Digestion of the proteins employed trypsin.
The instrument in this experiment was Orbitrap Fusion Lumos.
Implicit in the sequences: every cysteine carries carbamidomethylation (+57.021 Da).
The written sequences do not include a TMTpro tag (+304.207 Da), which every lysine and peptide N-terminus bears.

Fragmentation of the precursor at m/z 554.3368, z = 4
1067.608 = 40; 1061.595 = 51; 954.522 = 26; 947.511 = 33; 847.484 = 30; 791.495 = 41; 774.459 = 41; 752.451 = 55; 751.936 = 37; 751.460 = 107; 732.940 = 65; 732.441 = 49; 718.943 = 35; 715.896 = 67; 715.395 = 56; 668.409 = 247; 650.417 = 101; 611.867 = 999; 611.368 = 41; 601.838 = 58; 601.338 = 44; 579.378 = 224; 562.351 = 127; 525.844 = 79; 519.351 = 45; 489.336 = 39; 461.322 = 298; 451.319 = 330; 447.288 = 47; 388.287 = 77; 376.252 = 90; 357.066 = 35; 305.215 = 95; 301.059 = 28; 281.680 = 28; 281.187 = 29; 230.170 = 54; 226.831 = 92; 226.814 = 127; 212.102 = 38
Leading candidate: ALKEGDIQTAQK
P(correct): 0.99
PTMs: only the fixed ones | Monoisotopic mass: 2213.3201 Da | Cleavages seen: 10 of 11 | Observed mass: 2213.318 Da
Fragment ions: 451.32 y1, 579.38 y2, 650.42 y3, 751.46 y4, 376.25 b1, 489.34 b2, 461.32 b3++, 525.84 b4++, 611.87 b6++, 668.41 b7++, 732.44 b8++, 562.35 y2-NH3, 281.68 y2-NH3++, 305.22 intact tag, 732.94 b8++ iso1